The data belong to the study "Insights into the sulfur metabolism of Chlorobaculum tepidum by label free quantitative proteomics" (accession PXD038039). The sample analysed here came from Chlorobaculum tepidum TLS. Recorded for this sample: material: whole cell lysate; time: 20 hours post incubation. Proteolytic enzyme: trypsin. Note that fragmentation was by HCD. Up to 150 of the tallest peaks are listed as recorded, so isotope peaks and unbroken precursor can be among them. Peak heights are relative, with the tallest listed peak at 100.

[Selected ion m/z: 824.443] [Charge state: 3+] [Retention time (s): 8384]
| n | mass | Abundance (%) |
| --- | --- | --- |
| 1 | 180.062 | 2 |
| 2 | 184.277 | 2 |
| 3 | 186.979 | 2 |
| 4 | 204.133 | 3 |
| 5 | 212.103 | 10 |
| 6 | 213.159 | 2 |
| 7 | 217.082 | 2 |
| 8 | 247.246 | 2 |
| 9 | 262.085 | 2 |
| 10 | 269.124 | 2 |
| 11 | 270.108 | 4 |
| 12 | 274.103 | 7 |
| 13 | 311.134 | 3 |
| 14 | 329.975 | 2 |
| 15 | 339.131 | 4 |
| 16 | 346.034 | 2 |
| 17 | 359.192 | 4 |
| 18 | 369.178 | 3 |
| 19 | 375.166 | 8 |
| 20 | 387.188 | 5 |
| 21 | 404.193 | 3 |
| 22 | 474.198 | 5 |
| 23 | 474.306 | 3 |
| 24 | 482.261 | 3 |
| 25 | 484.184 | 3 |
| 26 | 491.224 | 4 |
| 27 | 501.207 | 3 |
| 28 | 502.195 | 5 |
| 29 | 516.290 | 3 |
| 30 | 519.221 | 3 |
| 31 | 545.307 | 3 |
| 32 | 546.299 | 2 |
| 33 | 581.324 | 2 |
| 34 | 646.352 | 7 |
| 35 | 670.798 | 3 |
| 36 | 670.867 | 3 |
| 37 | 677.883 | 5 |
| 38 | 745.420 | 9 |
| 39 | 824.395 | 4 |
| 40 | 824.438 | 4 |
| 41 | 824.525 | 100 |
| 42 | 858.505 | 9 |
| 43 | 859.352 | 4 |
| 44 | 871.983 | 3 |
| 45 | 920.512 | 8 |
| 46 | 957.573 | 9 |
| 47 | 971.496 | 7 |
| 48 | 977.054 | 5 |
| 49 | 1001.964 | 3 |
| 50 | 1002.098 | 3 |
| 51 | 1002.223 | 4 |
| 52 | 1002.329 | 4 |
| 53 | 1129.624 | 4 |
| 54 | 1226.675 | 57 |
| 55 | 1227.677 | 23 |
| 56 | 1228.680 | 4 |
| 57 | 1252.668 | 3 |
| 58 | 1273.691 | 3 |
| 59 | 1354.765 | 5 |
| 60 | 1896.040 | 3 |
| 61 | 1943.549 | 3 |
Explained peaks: 545.307 [y5], 646.352 [y6], 745.420 [y7], 858.505 [y8], 957.573 [y9], 1129.624 [y11], 1226.675 [y12], 1354.765 [y13], 677.883 [y13^2+], 920.512 [y18^2+], 977.054 [y19^2+], 519.221 [b5], 339.131 [b4-NH3], 501.207 [b5-H2O], 502.195 [b5-NH3], 491.224 [a5], 824.438 [precursor^3+], 212.103 [int PN], 213.159 [int IV], 217.082 [int SE], 269.124 [int GPN], 270.108 [int PGD], 274.103 [int SEG], 369.178 [int PGDV], 375.166 [int PNY], 387.188 [int SEGL], 482.261 [int PGDVI], 1227.677 [y12 isotope], 1228.680 [y12 2nd isotope]
Potential peptides:
- SGPNYIVSEGLKPGDVIVTAGIER (confidence 0.90)
PTMs: none
Chemical formula: C109H179N29O36
Bond coverage: 10 of 23
Protein: Multidrug resistance protein, AcrA/AcrE family (CT1288, Q8KCW9)
Protein positions: 345-368
Organism: Chlorobaculum tepidum
Observed mass: 2470.307 Da
Order not shown by the fragments: S1-Y5, V7-L11, G14-D15, A20-R24